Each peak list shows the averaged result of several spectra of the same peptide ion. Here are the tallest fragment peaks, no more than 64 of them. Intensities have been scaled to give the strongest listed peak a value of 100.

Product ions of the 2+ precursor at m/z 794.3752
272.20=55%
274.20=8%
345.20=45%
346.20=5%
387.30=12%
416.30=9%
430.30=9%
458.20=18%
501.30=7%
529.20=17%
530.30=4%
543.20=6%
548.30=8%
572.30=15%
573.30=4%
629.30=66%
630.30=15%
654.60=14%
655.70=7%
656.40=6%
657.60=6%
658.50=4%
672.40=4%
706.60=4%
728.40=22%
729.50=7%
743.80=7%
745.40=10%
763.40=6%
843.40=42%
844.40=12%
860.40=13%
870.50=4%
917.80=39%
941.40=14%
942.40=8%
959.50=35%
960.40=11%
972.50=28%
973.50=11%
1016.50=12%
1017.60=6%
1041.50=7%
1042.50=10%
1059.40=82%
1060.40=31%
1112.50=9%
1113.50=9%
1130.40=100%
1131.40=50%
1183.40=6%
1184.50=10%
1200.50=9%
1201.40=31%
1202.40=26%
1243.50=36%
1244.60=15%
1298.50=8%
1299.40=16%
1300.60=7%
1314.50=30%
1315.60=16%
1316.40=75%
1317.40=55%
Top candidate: C(cam)LAIASEDVGNADPR 0.99
Monoisotopic mass: 1586.7359 Da; Explained intensity: 89%; Protein match: Replication-associated recombination protein A (rarA, P0AAZ4); Stretches of unproven order: C1-L2, N11-A12, P14-R15
Labelled peaks: y2 272.20, b2 274.20, b3 345.20, y3 387.30, a4 430.30, y4 or b4 458.20, a5 501.30, b5 529.20, y5 572.30, y5 iso1 573.30, y6 629.30, y6 iso1 630.30, y7 728.40, y7 iso1 729.50, b7 745.40, y8 843.40, y8 iso1 844.40, b8 860.40, b9-H2O 941.40, b9-H2O iso1 942.40, b9 959.50, b9 iso1 960.40, y9 972.50, y9 iso1 973.50, b10 1016.50, b10 iso1 1017.60, y10-H2O 1041.50, y10-NH3 1042.50, y10 1059.40, y10 iso1 1060.40, b11-H2O or y11-H2O 1112.50, b11-NH3 or y11-NH3 1113.50, y11 1130.40, y11 iso1 1131.40, b12-H2O 1183.40, b12-NH3 1184.50, b12 1201.40, b12 iso1 1202.40, y12 1243.50, y12 iso1 1244.60, b13-H2O 1298.50, b13-NH3 1299.40, b13-NH3 iso1 1300.60, y13 1314.50, y13 iso1 1315.60, b13 1316.40, b13 iso1 1317.40

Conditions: Sample origin: Escherichia coli. The experiment used CID for fragmentation. Expect fragment mass errors of up to 0.5 m/z.